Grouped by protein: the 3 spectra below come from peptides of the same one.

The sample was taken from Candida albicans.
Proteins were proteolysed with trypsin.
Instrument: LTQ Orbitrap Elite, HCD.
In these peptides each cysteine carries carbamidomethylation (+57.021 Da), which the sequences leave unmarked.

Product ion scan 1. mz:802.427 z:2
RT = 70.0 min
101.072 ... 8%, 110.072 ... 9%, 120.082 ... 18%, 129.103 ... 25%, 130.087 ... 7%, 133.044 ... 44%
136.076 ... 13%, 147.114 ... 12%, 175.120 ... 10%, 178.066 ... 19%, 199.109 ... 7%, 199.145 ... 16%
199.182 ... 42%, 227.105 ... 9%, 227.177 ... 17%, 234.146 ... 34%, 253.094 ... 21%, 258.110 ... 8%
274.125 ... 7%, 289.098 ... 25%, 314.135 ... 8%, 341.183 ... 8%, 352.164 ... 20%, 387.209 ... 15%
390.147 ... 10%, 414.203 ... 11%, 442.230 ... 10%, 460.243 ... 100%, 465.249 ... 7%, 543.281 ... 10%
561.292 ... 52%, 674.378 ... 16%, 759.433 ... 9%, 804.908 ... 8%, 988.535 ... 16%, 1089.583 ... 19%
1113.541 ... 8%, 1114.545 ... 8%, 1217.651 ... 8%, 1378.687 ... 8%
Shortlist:
- LLCQTSNLITPESK (prob. 0.99)
Fragment annotation: y4 = 460.24, y5 = 561.29, imm. C(cam) = 133.04, a2 = 199.18, y2 = 234.15, y1-18 = 129.10, CQ internal = 289.10, y10 = 1089.58, b2 = 227.18, y9 = 988.54, y6 = 674.38, b3 = 387.21, y1 = 147.11, CQT internal = 390.15, y5-18 = 543.28, y4-18 = 442.23, PE internal = 227.11, y11 = 1217.65, PES internal = 314.14, imm. Q = 101.07, y1-17 = 130.09, TP internal = 199.11, LC internal = 274.13

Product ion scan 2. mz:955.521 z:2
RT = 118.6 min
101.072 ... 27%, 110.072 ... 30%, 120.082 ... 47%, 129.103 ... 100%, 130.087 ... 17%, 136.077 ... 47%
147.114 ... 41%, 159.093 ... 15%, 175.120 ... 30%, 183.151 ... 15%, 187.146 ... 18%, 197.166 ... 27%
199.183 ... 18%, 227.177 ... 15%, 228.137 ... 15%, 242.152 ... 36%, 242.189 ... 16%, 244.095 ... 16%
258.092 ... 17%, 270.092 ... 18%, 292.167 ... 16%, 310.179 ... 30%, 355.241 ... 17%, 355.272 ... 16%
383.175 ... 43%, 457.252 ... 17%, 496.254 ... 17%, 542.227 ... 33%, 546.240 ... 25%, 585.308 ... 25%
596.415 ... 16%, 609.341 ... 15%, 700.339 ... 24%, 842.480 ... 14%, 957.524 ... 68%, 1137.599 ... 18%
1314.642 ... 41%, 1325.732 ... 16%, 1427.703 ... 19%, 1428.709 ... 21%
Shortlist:
- KLLQLGEESLVDQFYK (prob. 0.99)
Fragment annotation: y1-18 = 129.10, imm. Y = 136.08, imm. F = 120.08, y1 = 147.11, y11 = 1314.64, y2 = 310.18, imm. Q = 101.07, y4 = 585.31, y5 = 700.34, y12 iso1 = 1428.71, y12 = 1427.70, y3 = 457.25, y1-17 = 130.09, y2-18 = 292.17, b3 = 355.27, b12 = 1325.73, b2 = 242.19, b5 = 596.42

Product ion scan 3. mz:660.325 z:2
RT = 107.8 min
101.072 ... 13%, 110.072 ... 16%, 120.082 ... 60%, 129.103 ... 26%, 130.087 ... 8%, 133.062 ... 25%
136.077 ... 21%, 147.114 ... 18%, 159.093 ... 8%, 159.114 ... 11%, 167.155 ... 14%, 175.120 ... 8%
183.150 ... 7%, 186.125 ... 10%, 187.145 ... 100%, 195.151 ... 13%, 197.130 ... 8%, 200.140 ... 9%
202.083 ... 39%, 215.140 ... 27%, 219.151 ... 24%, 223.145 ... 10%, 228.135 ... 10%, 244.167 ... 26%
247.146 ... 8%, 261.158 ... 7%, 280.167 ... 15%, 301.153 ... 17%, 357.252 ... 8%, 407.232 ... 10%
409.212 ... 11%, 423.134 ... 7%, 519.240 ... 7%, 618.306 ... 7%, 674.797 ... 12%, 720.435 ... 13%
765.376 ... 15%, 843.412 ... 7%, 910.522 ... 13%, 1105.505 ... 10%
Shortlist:
- TIFDCIYYPK (prob. 0.99)
Fragment annotation: a2 = 187.15, imm. F = 120.08, b2 = 215.14, y2 = 244.17, y1-18 = 129.10, imm. Y = 136.08, y1 = 147.11, y3 = 407.23, y8 = 1105.51, b2-18 = 197.13, y1-17 = 130.09, FDC internal = 423.13, y6 = 843.41

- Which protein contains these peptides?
  Nucleoporin (CAALFM_CR00230WA, A0A1D8PRM4).